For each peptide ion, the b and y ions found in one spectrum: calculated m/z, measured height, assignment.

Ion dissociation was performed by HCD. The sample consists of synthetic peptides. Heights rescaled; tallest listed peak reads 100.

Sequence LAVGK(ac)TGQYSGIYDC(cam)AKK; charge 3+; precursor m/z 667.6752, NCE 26
147.113/2 = y1
185.128/33 = b2
275.208/1 = y2
284.197/6 = b3
341.218/2 = b4
392.687/2 = y6^2+
449.229/1 = y7^2+
477.739/3 = y8^2+
506.276/5 = y4
511.324/4 = b5
521.255/4 = y9^2+
602.787/5 = y10^2+
612.372/1 = b6
621.302/5 = y5
666.816/1 = y11^2+
695.327/15 = y12^2+
745.851/34 = y13^2+
784.366/14 = y6
797.452/4 = b8
830.904/14 = y14^2+
859.414/100 = y15^2+
897.450/3 = y7
908.949/66 = y16^2+
944.467/19 = y17^2+
954.471/10 = y8
960.515/1 = b9
1041.503/11 = y9
1104.568/2 = b11
1204.567/5 = y10
1389.647/3 = y12
1490.694/3 = y13

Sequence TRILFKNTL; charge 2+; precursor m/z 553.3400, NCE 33
132.102/5 = y1
233.150/33 = y2
258.156/13 = b2
347.193/5 = y3
371.240/10 = b3
380.247/7 = b6^2+
437.269/53 = b7^2+
475.287/11 = y4
484.324/42 = b4
487.793/48 = b8^2+
622.356/6 = y5
631.393/76 = b5
735.440/2 = y6
759.488/100 = b6
848.524/3 = y7
873.531/26 = b7

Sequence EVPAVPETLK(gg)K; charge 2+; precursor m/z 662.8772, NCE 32
147.113/6 = y1
229.118/5 = b2
326.171/2 = b3
389.251/11 = y2
397.208/8 = b4
415.243/6 = y6^2+
496.277/2 = b5
548.822/14 = y9^2+
603.382/7 = y4
732.425/4 = y5
829.478/100 = y6
928.546/12 = y7
999.583/6 = y8
1096.636/15 = y9

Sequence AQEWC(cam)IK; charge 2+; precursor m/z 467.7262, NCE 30
147.113/15 = y1
200.103/45 = b2
260.197/14 = y2
303.657/2 = y4^2+
329.146/6 = b3
420.228/34 = y3
432.208/1 = y6^2+
606.307/46 = y4
735.349/100 = y5
863.408/3 = y6

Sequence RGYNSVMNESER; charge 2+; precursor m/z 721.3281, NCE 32
175.119/100 = y1
391.194/67 = y3
677.337/33 = b6
808.377/33 = b7
1051.463/67 = b9
1267.537/67 = b11
1285.548/67 = y11

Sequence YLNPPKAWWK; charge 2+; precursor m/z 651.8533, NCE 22
147.113/11 = y1
277.155/43 = b2
333.192/7 = y2
391.198/59 = b3
456.758/16 = y7^2+
488.250/3 = b4
513.780/92 = y8^2+
570.322/10 = y9^2+
590.309/7 = y4
784.435/3 = b7
815.456/11 = y6
912.509/100 = y7
970.515/7 = b8
1026.552/41 = y8
1156.594/11 = b9

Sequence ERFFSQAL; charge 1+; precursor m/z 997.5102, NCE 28
286.151/17 = b2
418.230/10 = y4
580.288/14 = b4
667.320/12 = b5
795.378/16 = b6
866.416/44 = b7
868.468/100 = y7

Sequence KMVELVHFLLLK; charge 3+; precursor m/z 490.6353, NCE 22
147.113/15 = y1
260.143/1 = b2
260.197/4 = y2
373.281/3 = y3
385.750/23 = y6^2+
419.236/17 = b7^2+
435.284/4 = y7^2+
486.365/6 = y4
488.254/3 = b4
491.826/9 = y8^2+
492.770/8 = b8^2+
549.312/12 = b9^2+
556.347/8 = y9^2+
601.338/10 = b5
605.882/58 = y10^2+
633.433/19 = y5
662.396/19 = b11^2+
671.402/100 = y11^2+
700.406/12 = b6
770.492/14 = y6
869.561/3 = y7
1111.687/3 = y9